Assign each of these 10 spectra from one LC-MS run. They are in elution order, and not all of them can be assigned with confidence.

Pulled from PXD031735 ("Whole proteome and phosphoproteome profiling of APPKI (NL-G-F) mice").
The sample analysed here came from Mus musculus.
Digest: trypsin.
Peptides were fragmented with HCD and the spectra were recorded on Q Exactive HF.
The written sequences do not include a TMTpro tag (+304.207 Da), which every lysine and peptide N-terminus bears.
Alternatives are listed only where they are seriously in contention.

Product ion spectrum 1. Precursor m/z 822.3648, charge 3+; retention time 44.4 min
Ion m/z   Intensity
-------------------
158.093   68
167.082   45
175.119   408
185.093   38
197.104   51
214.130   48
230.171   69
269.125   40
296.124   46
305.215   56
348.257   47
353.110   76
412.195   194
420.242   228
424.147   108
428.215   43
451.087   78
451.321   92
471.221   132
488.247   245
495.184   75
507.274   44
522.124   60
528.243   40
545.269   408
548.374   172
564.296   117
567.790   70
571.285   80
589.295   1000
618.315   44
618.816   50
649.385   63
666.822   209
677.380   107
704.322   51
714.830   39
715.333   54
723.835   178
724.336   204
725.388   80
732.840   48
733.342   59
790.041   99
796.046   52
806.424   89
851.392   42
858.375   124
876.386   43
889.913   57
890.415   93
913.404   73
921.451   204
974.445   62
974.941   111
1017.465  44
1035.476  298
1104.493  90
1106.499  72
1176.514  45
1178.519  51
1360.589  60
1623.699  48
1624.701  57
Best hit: DSGLEDGRESPSFDT[Phospho]PSQ[Deamidated]R (65%)
Interpreted peaks: y1 at 175.119, y4 at 488.247, b1 at 420.242, b10-H2O++ at 666.822, y13-H3PO4++ isotope at 724.336, b6 at 921.451, y13-H3PO4++ at 723.835, y4-NH3 at 471.221, b3 at 564.296, y18-H3PO4++ isotope at 974.941, b4 at 677.380, b14-H2O++ isotope at 890.415, y10-H3PO4 at 1104.493, b5 at 806.424, y5-H3PO4 at 571.285, b8++ at 567.790, y1-NH3 at 158.093, a4 at 649.385, y18-H3PO4++ at 974.445, b14-H2O++ at 889.913, cleaved tag at 305.215, b2 at 507.274, y9-H3PO4 at 1017.465

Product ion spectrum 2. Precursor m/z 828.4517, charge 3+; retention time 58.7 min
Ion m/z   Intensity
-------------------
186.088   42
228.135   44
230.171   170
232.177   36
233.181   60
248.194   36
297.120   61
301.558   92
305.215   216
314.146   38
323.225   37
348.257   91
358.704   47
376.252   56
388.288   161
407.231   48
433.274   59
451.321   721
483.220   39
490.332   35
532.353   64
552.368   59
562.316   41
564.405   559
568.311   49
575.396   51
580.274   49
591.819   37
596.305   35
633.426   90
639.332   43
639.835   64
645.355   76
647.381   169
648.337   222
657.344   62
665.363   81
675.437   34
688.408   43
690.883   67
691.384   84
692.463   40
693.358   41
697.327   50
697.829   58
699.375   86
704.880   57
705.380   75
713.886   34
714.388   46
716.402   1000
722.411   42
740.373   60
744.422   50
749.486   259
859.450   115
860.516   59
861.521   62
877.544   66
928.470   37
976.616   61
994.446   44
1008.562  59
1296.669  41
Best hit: ARDS[Phospho]PPPSSNIVQGQIK selected as M+1 (99%)
Interpreted peaks: b4-H3PO4 at 716.402, y1 at 451.321, y2 at 564.405, y4 at 749.486, b10-H3PO4++ at 648.337, cleaved tag at 305.215, b3 at 647.381, a1 at 348.257, b11-H3PO4++ isotope at 705.380, y5 at 877.544, b2 at 532.353, y5-NH3 isotope at 861.521, y6 at 976.616, y5-NH3 at 860.516, b10++ isotope at 697.829, b11-H3PO4++ at 704.880, b1 at 376.252, b10++ at 697.327, int. PPPSSN at 580.274, b5-H3PO4++ at 407.231, b4-H3PO4++ at 358.704, int. NI at 228.135, int. QG at 186.088, y3 at 692.463, int. PPSSN at 483.220, int. QGQ at 314.146, int. PPSSNI at 596.305, y3-NH3 at 675.437

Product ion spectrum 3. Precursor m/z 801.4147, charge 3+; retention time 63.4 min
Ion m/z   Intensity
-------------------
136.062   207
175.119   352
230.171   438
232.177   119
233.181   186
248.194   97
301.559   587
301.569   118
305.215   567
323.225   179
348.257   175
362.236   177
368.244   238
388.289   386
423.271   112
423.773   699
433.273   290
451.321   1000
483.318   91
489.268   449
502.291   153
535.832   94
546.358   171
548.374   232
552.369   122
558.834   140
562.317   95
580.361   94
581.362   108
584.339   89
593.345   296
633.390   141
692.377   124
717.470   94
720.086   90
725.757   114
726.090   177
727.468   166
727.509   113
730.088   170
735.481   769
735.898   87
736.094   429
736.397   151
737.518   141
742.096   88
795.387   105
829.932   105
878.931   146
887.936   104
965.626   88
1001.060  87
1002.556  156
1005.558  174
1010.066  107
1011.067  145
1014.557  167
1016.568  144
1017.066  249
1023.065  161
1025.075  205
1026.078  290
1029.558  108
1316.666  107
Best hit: GALSS[Phospho]S[Phospho]LRDLSDAGKR selected as M+1 (25%); or GALSS[Phospho]SLRDLS[Phospho]DAGKR selected as M+1 (20%); or GALSSS[Phospho]LRDLS[Phospho]DAGKR selected as M+1 (10%)
Interpreted peaks for the first candidate: y4 at 735.481, cleaved tag at 305.215, y1 at 175.119, b2 at 433.273, y4++ at 368.244, b1 at 362.236, b3 at 546.358, b4 at 633.390, y4-H2O at 717.470

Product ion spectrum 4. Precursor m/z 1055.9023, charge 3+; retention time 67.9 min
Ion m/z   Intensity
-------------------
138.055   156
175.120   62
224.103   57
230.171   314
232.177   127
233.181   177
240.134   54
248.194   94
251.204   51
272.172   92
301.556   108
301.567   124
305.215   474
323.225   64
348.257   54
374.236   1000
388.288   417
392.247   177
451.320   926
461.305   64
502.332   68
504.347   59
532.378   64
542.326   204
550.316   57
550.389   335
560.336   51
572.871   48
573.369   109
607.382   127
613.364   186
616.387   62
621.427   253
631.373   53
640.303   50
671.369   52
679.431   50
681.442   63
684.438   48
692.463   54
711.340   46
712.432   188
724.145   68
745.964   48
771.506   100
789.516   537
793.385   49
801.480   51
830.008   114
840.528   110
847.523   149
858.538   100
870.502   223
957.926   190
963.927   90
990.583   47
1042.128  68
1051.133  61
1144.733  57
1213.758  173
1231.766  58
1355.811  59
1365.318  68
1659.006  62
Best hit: S[Phospho]PAAVKS[Phospho]PAEAKS[Phospho]PAAVK (90%)
Interpreted peaks: y1 at 451.320, y5 at 789.516, cleaved tag at 305.215, y2 at 550.389, y3 at 621.427, b3-H3PO4 at 542.326, b5-H3PO4 at 712.432, b4-H3PO4 at 613.364, y11-H3PO4++ at 830.008, y6-H3PO4 at 858.538, int. PAAVK at 771.506, y2-H2O at 532.378, y8-H3PO4++ at 681.442, y11-H3PO4 at 1659.006, b6-H3PO4 at 1144.733, y4 at 692.463, int. PAA at 240.134, int. PAEAK at 801.480, b3 at 640.303, y9-H3PO4++ at 745.964, b6-H3PO4++ at 572.871, b4 at 711.340

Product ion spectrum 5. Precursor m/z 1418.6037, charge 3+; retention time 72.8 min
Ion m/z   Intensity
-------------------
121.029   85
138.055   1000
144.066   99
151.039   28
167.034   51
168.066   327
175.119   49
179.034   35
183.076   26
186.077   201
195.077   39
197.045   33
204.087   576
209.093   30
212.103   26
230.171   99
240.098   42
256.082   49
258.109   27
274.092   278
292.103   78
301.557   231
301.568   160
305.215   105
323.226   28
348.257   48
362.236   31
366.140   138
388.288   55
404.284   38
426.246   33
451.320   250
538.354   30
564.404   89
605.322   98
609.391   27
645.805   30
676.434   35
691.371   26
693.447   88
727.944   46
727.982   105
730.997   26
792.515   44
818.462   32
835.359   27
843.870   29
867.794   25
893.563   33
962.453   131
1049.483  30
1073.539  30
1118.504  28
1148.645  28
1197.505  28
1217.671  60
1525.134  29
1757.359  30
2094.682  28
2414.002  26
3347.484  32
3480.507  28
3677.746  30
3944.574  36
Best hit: GQDNQDSS[Phospho]HQESSLQQEAGEDSVS[Phospho]S[Phospho]GETVELK (20%); or GQDNQDSS[Phospho]HQESSLQQEAGEDS[Phospho]VSS[Phospho]GETVELK (15%); or GQDNQDSSHQESS[Phospho]LQQEAGEDSVS[Phospho]S[Phospho]GETVELK (10%); or GQDNQDSSHQES[Phospho]SLQQEAGEDSVS[Phospho]S[Phospho]GETVELK (10%)
Interpreted peaks for the first candidate: y1 at 451.320, b6 at 962.453, cleaved tag at 305.215, b3 at 605.322, y2 at 564.404, y3 at 693.447, y4 at 792.515, y5 at 893.563, b1 at 362.236, b7 at 1049.483, b13-H3PO4++ at 843.870, y8-H3PO4 at 1148.645, b8-H3PO4 at 1118.504, b19-NH3++ at 1197.505

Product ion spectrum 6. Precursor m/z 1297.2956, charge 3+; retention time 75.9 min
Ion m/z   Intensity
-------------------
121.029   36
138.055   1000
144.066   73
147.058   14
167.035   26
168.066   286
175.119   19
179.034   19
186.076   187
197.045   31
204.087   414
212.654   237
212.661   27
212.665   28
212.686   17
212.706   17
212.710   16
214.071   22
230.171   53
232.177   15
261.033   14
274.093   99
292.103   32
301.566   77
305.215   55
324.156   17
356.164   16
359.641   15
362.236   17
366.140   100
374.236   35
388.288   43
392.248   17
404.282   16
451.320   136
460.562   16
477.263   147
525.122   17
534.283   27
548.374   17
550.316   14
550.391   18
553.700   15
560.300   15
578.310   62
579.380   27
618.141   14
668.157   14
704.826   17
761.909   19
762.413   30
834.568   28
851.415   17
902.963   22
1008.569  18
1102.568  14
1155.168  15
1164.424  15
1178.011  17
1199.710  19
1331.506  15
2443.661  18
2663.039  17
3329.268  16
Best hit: GDTPPPETITDTNLET[Phospho]PSDTERQDQSVQK selected as M+2 (25%); or GDTPPPET[Phospho]ITDTNLETPSDTERQDQSVQK selected as M+2 (20%); or GDTPPPETITDTNLETPS[Phospho]DTERQDQSVQK selected as M+2 (10%); or GDTPPPETIT[Phospho]DTNLETPSDTERQDQSVQK selected as M+2 (10%)
Interpreted peaks for the first candidate: b2 at 477.263, y1 at 451.320, b3 at 578.310, cleaved tag at 305.215, y4-H2O++ at 374.236, y10++ isotope at 762.413, y2 at 579.380, y10++ at 761.909, y6 at 1008.569, b1 at 362.236, b3-H2O at 560.300, a3 at 550.316

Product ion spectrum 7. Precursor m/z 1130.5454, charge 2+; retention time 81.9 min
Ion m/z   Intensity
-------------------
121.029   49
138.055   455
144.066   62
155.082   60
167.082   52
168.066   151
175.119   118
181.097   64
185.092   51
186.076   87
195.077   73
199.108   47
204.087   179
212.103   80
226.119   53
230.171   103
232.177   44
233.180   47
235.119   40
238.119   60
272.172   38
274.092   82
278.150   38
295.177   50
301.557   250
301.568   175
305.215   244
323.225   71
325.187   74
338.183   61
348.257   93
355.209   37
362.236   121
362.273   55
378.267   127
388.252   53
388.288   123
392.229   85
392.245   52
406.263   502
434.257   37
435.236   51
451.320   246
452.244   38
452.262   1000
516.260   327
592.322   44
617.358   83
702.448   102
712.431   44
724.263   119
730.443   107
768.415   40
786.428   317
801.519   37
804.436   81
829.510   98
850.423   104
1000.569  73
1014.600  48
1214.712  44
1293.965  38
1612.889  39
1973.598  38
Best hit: TPNIVTTVT[Phospho]PPGT[Phospho]PPM[Oxidation]R selected as M+1 (25%); or TPNIVT[Phospho]TVTPPGT[Phospho]PPM[Oxidation]R selected as M+1 (25%); or TPNIVTT[Phospho]VTPPGT[Phospho]PPM[Oxidation]R selected as M+1 (15%); or TPNIVT[Phospho]TVT[Phospho]PPGTPPM[Oxidation]R selected as M+1 (5%)
Interpreted peaks for the first candidate: y4-CH4SO at 452.262, b1 at 406.263, y4 at 516.260, cleaved tag at 305.215, a1 at 378.267, y1 at 175.119, b4 at 730.443, y8-H3PO4 at 850.423, a4 at 702.448, b5 at 829.510, b3 at 617.358, int. PNI at 325.187, b4-H2O at 712.431, y3-CH4SO at 355.209, a5 at 801.519

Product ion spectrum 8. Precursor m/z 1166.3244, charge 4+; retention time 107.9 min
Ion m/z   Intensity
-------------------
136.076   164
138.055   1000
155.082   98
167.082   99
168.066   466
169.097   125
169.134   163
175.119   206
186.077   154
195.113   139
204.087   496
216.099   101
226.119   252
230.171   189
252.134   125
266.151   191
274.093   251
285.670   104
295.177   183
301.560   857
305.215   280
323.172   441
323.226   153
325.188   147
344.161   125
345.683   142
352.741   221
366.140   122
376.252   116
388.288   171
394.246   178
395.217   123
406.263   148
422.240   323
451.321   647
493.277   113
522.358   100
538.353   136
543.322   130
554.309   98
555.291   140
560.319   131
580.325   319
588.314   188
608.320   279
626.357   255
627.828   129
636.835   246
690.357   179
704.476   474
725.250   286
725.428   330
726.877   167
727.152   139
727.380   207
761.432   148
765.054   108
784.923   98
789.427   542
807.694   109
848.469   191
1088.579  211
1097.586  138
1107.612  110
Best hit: THM[Oxidation]VPVGET[Phospho]PTYVNTQPVPPQVWPAATSSTESS[Phospho]PRK selected as M+1 (60%); or THM[Oxidation]VPVGETPT[Phospho]YVNTQPVPPQVWPAATSSTESS[Phospho]PRK selected as M+1 (10%)
Interpreted peaks for the first candidate: y1 at 451.321, b4 at 789.427, y3 at 704.476, int. PPQ at 323.172, b4-CH4SO at 725.428, int. QPVP at 422.240, cleaved tag at 305.215, int. PPQVW at 608.320, b3-CH4SO at 626.357, y3++ at 352.741, b11-H3PO4++ isotope at 727.380, b3 at 690.357, b11-H3PO4++ at 726.877, immonium Y at 136.076, b1 at 406.263, a4 at 761.432, int. QPV at 325.188, b3++ at 345.683, b2 at 543.322, b9-H3PO4++ at 627.828, b4++ at 395.217, b6++ at 493.277, b8-CH4SO at 1107.612

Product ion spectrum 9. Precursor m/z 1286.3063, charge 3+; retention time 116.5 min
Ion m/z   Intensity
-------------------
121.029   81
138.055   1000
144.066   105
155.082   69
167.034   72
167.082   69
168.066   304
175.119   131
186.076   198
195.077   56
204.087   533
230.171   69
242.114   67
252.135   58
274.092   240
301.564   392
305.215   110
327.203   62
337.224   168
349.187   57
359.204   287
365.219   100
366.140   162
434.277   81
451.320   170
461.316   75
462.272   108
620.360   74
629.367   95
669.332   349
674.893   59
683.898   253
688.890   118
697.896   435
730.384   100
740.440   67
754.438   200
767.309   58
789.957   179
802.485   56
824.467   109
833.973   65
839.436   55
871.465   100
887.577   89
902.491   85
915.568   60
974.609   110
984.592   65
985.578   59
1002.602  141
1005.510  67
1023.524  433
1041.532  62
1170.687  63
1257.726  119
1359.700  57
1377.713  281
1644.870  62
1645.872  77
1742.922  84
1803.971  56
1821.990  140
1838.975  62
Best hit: RLNNLSPASHLASSS[Phospho]PPPGLPSGLPSGLPSGS[Phospho]PSR selected as M+1 (45%); or RLNNLSPASHLAS[Phospho]SSPPPGLPSGLPSGLPSGS[Phospho]PSR selected as M+1 (40%); or RLNNLSPASHLASSS[Phospho]PPPGLPSGLPSGLPS[Phospho]GSPSR selected as M+1 (5%); or RLNNLSPASHLASS[Phospho]SPPPGLPSGLPSGLPSGS[Phospho]PSR selected as M+1 (5%)
Interpreted peaks for the first candidate: b10++ at 697.896, y11-H3PO4 at 1023.524, y7-H3PO4 at 669.332, y3 at 359.204, y15-H3PO4 at 1377.713, b11++ at 754.438, b12++ at 789.957, b6 at 1002.602, b15-H3PO4 at 1821.990, y1 at 175.119, b9 at 1257.726, b10-H2O++ at 688.890, a6 at 974.609, cleaved tag at 305.215, b13-H2O++ at 824.467, int. PPPGL at 462.272, y19-H3PO4++ at 871.465, int. PPGL at 365.219, b9++ at 629.367, a5 at 887.577, y18-H3PO4 isotope at 1645.872, b1 at 461.316, b9-H2O++ at 620.360, int. PG at 155.082, int. PSG at 242.114, b6-H2O at 984.592, b8 at 1170.687, y20-H3PO4 at 1838.975, y18-H3PO4 at 1644.870, b5 at 915.568, b6-NH3 at 985.578, y7 at 767.309, int. PPG at 252.135, b24-NH3++ at 1359.700, int. PPPG at 349.187, b4 at 802.485, y9-H3PO4 at 839.436

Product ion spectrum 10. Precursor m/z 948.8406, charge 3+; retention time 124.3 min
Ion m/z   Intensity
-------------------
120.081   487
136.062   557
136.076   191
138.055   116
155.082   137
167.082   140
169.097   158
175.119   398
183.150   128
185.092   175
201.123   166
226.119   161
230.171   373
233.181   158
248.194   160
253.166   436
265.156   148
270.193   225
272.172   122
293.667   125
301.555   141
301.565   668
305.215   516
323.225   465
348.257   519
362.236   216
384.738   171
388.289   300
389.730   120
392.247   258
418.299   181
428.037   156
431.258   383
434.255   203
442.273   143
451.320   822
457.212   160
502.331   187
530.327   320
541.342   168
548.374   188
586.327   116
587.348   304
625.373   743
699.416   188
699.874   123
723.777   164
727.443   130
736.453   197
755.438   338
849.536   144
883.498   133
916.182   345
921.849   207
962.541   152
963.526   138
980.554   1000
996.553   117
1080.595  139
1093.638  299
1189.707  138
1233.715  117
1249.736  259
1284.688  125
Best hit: GS[Phospho]VGPAPSLSELDLRPPSPINLSR selected as M+1 (90%)
Interpreted peaks: y9 at 980.554, y11++ at 625.373, cleaved tag at 305.215, y1 at 175.119, b2-H3PO4 at 431.258, b6-H3PO4 at 755.438, b3-H3PO4 at 530.327, b4-H3PO4 at 587.348, y11 at 1249.736, b1 at 362.236, y6 at 699.416, int. GPA at 226.119, y9-H2O at 962.541, y9-NH3 at 963.526, y8 at 883.498